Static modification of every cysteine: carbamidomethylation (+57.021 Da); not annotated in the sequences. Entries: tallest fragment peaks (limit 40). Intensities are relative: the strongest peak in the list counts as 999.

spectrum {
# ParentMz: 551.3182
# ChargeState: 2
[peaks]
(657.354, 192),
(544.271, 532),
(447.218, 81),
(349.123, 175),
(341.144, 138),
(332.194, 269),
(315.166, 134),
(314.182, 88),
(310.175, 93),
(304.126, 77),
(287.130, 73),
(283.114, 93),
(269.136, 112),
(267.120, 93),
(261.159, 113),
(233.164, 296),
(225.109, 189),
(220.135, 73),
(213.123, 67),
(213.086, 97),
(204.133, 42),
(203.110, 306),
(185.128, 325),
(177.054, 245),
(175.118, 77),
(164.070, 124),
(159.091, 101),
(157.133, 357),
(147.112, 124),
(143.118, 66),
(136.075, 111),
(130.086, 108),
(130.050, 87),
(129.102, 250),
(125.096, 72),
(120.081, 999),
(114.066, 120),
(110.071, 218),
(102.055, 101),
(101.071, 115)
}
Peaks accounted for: 147.112 is y1 +K | 204.133 is y2 +G | 447.218 is y4 +DQ | 544.271 is y5 +P | 657.354 is y6 +L | 185.128 is b2 +AL | 332.194 is b3 +F | 129.102 is y1-H2O | 130.086 is y1-NH3 | 315.166 is y3-NH3 | 314.182 is b3-H2O | 157.133 is a2 | 213.086 is int PD | 233.164 is int LF-CO | 261.159 is int LF | 341.144 is int PDQ | 101.071 is immonium Q | 120.081 is immonium F
Best match: ALFILPDQGK (0.99)
Modified residues: none | Calculated monoisotopic mass: 1100.6230 Da | Bonds covered: 7 of 9 | Peptide ends: one end was not made by the enzyme | Residues whose order the peaks leave open: A1-L2, D7-Q8

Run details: The origin of the sample is Rattus norvegicus. Digested with trypsin.